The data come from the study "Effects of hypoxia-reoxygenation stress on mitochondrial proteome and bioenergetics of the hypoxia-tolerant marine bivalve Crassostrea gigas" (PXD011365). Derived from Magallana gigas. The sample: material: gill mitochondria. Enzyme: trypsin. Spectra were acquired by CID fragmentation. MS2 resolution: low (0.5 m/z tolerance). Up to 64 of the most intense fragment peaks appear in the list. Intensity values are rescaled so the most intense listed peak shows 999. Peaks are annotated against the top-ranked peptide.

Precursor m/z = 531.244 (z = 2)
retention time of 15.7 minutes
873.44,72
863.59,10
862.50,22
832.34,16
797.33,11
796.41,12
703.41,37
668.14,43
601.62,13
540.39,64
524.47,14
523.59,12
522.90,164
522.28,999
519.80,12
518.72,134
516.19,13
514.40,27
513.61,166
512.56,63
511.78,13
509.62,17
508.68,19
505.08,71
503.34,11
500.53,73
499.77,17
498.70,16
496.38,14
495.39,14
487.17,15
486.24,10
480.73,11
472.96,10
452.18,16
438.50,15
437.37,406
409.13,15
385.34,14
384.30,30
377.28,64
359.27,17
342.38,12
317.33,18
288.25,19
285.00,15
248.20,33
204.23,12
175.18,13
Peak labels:
y(2) +TK: 248.20
y(3) +E: 377.28
y(4) +Y: 540.39
y(5) +Y: 703.41
Best candidate: QTEYYETK (confidence 0.99)
Observed mass: 1060.473 Da